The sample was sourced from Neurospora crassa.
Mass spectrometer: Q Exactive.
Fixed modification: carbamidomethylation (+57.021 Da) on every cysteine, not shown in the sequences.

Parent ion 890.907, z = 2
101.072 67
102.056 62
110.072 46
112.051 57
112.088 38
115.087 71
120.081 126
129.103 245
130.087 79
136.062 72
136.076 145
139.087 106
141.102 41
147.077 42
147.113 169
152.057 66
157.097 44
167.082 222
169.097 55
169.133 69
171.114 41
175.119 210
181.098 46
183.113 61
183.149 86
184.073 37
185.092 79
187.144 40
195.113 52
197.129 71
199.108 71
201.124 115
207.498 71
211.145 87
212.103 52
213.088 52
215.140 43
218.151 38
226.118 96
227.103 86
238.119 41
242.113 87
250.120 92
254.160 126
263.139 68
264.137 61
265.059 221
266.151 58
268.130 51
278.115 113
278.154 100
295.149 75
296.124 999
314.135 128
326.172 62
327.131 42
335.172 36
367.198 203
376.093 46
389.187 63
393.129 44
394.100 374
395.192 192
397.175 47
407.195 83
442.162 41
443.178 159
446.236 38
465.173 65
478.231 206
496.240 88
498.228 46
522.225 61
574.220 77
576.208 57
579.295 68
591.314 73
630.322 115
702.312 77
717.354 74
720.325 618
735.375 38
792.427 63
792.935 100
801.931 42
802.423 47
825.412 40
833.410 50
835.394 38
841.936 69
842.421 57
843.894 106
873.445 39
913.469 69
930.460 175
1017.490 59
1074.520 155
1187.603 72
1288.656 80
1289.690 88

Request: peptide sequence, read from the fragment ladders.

The precursor is at m/z 890.907, its charge is 2+, and its neutral mass is 1779.799 Da.

y series, read from the C-terminus, starting from water plus a proton (19.018):
y1 147.113: +128.095 = K
y2 278.154: +131.041 = M
y3 407.195: +129.041 = E
y4 522.225: +115.030 = D
y6 720.325: +198.100 = a gap (could be P + T, in either order)
y7 833.410: +113.085 = L/I
y8 930.460: +97.050 = P
y9 1017.490: +87.030 = S
y10 1074.520: +57.030 = G
y11 1187.603: +113.083 = L/I
y12 1288.656: +101.053 = T
Beyond the last y ion, up to the whole peptide (MH+): 492.15 = a gap of unknown composition

The b-ion series, read from the N-terminus, with a start of 1.007 (one proton):
b ion 265.059: +264.052 = a gap of unknown composition
b ion 394.100: +129.041 = E

From b 394.100, y 1288.656 and the neutral mass: 99.06 = V

These steps get as far as {264.052}EVTLGSPL{198.100}DEMK, leaving the gaps open. I and L are not distinguished.

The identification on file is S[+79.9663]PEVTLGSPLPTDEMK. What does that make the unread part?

- S[+79.9663]P: calculated 264.051, observed 264.052
- PT: calculated 198.100, observed 198.100
The peptide's calculated mass is 1779.800 Da.

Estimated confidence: 0.99
Fragment ions:
102.056 immonium E
129.103 y1-H2O+
130.087 y1-NH3+
147.113 y1+
157.097 internal SP-CO
167.082 b2-H3PO4+
171.114 internal LG
181.098 internal PT-H2O
183.113 internal VT-H2O
183.149 internal PL-CO
185.092 internal SP
187.144 internal TL-CO
197.129 internal TL-H2O
199.108 internal PT
201.124 internal VT
211.145 internal PL
215.140 internal TL
227.103 internal PE
242.113 internal GSP
265.059 b2+
278.154 y2+
296.124 b3-H3PO4+
314.135 internal PTD
326.172 internal PEV
376.093 b3-H2O+
389.187 y3-H2O+
394.100 b3+
395.192 b4-H3PO4+
407.195 y3+
443.178 internal PTDE
496.240 b5-H3PO4+
522.225 y4+
574.220 internal PTDEM
576.208 b5-H2O+
702.312 y6-H2O+
720.325 y6+
833.410 y7+
930.460 y8+
1017.490 y9+
1074.520 y10+
1187.603 y11+
1288.656 y12+